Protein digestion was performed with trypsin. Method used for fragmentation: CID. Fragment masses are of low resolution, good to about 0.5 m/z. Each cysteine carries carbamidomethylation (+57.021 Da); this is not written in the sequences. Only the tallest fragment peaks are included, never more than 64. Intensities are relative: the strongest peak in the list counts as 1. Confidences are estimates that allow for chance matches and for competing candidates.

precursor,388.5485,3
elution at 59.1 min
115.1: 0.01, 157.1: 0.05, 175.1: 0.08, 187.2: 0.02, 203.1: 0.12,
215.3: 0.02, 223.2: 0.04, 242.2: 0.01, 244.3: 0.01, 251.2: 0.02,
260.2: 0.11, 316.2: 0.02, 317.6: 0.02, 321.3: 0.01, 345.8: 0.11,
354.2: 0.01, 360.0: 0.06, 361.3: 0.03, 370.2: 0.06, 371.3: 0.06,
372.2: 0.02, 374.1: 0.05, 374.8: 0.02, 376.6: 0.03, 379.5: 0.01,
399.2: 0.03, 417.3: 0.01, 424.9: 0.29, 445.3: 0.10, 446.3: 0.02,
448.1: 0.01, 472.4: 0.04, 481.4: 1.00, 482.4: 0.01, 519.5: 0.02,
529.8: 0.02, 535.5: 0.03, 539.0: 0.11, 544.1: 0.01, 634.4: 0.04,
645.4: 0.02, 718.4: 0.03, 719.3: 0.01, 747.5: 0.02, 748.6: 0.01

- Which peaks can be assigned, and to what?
  260.2 = y4^2+ | 634.4 = y5 +D | 317.6 = y5^2+ | 747.5 = y6 +I | 374.1 = y6^2+ | 424.9 = y7^2+ +T | 481.4 = y8^2+ +I | 539.0 = y9^2+ +D | 203.1 = b2 +SD | 316.2 = b3 +I | 472.4 = y8-H2O^2+ | 399.2 = b4-H2O | 175.1 = a2 | 748.6 = y6 13C

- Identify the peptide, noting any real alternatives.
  {"SDITIDFKPK": 0.99}